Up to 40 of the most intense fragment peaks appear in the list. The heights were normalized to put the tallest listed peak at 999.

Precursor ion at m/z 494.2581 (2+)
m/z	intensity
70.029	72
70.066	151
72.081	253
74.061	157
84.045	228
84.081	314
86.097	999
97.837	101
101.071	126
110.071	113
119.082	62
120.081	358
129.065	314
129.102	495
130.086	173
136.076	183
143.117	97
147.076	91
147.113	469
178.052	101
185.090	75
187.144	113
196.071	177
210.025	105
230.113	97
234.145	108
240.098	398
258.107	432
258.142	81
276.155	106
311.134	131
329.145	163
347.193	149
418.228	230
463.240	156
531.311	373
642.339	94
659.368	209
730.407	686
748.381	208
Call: (fo)-TQAQLAAEK, probability 0.85
PTMs: formylation on the N-terminus; Calculated monoisotopic mass: 986.5033 Da; Explained intensity: 68%; Protein's organism: Flavobacterium johnsoniae; Measured neutral mass: 986.502 Da
Peak identities: y1 (147.11), y2 (276.16), y3 (347.19), y4 (418.23), y5 (531.31), y6 (659.37), y7 (730.41), b2 (258.11), b3 (329.15), y1-H2O (129.10), y1-NH3 (130.09), y2-H2O (258.14), y6-NH3 (642.34), b2-H2O (240.10), b3-H2O (311.13), a2 (230.11), imm. T (74.06), imm. E-H2O (84.05), imm. K-NH3 (84.08), imm. L/I (86.10), imm. Q (101.07)

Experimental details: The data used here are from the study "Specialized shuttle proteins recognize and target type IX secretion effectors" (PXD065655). The sample originates from Flavobacterium johnsoniae. Conditions of this sample: strain: CJ1827 (streptomycin-resistant derivative of ATCC 17061); material: cell lysate; medium: Casitone Yeast Extract (CYE); extract: anti-GFP co-immunoprecipitation after DSSO cross-linking. Proteolytic enzyme: trypsin. What were the spectra measured on? Q Exactive Plus. The peak lists were processed by MaxQuant, which moves fragments of known charge to their 1+ m/z.